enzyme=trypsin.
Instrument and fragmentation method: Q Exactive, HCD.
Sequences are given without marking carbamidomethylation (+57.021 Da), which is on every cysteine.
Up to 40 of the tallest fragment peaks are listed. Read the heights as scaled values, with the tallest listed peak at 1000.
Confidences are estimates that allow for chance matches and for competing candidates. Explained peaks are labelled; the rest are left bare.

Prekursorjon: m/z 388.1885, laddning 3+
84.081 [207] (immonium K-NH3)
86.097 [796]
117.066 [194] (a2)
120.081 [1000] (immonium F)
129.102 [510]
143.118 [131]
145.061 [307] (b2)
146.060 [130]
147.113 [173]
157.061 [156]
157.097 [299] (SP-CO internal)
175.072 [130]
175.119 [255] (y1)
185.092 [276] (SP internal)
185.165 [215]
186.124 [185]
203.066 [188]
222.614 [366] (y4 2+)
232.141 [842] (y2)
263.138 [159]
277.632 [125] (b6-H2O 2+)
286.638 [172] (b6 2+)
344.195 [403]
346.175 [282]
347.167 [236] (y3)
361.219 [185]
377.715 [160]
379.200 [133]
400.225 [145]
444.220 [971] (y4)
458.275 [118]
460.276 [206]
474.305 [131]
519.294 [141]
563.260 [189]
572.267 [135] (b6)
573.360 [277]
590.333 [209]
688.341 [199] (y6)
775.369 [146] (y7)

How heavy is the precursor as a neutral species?
1161.544 Da, which is the difference m/z − 1.00728 multiplied by 3.

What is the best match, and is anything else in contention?
SGN(+0.98)KSPFPDGR
Reliability: 0.98
Next best: n/a

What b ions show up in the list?
b2 and b6.

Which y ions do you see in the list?
y1, y2, y3, y4, y6 and y7.